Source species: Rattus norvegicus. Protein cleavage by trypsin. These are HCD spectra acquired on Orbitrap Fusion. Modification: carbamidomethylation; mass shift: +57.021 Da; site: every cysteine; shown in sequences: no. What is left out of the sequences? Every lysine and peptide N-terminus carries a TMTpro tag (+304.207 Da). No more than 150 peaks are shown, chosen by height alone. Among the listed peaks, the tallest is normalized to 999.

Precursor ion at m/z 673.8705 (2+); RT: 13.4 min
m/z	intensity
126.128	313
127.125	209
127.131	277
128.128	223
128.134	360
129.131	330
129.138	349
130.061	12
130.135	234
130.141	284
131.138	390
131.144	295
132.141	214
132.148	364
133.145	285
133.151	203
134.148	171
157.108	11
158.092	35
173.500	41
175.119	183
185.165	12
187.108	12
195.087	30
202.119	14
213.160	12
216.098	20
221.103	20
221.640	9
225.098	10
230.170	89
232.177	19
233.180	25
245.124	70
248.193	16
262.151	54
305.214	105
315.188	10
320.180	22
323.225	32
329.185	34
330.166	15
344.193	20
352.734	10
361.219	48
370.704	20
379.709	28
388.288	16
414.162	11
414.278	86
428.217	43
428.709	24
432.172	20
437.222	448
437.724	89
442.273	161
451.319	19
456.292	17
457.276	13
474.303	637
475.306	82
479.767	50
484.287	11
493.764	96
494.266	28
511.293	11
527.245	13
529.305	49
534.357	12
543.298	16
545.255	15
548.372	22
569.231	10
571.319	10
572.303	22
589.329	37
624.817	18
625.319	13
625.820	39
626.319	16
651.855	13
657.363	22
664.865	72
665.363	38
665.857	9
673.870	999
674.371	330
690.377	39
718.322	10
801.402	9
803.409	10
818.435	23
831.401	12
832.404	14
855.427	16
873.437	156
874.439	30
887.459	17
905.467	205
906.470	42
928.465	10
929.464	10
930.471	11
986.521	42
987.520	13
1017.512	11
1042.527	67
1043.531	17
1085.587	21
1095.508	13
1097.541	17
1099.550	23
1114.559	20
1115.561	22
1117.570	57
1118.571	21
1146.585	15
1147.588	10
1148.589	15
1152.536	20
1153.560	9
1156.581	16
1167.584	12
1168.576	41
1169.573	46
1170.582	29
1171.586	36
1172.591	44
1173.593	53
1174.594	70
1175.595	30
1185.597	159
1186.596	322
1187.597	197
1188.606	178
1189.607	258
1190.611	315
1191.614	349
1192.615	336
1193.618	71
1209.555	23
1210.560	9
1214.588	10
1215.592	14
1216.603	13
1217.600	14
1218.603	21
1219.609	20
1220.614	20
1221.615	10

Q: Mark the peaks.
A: 175.12 is y1 +R, 262.15 is y2 +S, 361.22 is y3 +V, 474.30 is y4 +L, 589.33 is y5 +D, 690.38 is y6 +T, 818.44 is y7 +Q, 905.47 is y8 +S, 442.27 is b1 +H, 529.31 is b2 +S, 657.36 is b3 +Q, 379.71 is b4^2 +T, 873.44 is b5 +D, 437.22 is b5^2, 986.52 is b6 +L, 493.76 is b6^2, 1085.59 is b7 +V, 543.30 is b7^2, 157.11 is y1-18, 158.09 is y1-17, 245.12 is y2-17, 344.19 is y3-17, 456.29 is y4-18, 457.28 is y4-17, 571.32 is y5-18, 572.30 is y5-17, 801.40 is y7-17, 887.46 is y8-18, 511.29 is b2-18, 370.70 is b4-18^2, 855.43 is b5-18, 428.22 is b5-18^2, 428.71 is b5-17^2, 414.28 is a1, 664.87 is parent-18^2, 673.87 is parent^2, 185.17 is int. LV-28, 187.11 is int. VS, 213.16 is int. LV, 216.10 is int. SQ, 330.17 is int. TDL, 432.17 is int. SQTD, 305.21 is cleaved tag, 126.13 is reporter, 127.13 is reporter, 127.13 is reporter, 128.13 is reporter, 128.13 is reporter, 129.13 is reporter, 129.14 is reporter, 130.14 is reporter, 130.14 is reporter, 131.14 is reporter, 131.14 is reporter, 132.14 is reporter, 132.15 is reporter, 133.15 is reporter, 133.15 is reporter, 134.15 is reporter, 437.72 is b5^2 13C, 475.31 is y4 13C, 494.27 is b6^2 13C, 665.36 is parent-18^2 13C, 674.37 is parent^2 13C, 874.44 is b5 13C, 906.47 is y8 13C, 987.52 is b6 13C

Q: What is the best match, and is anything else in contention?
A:
1. HSQTDLVSR (high, 99%)

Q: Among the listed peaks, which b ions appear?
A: b1, b2, b3, b4, b5, b6 and b7.

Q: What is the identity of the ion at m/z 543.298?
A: For m/z 543.298, the assignment is b7^2: the first 7 residues (HSQTDLV), charge 2+.

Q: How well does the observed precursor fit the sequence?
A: Referenced to the computed m/z of 673.8710, the error is -0.8 ppm.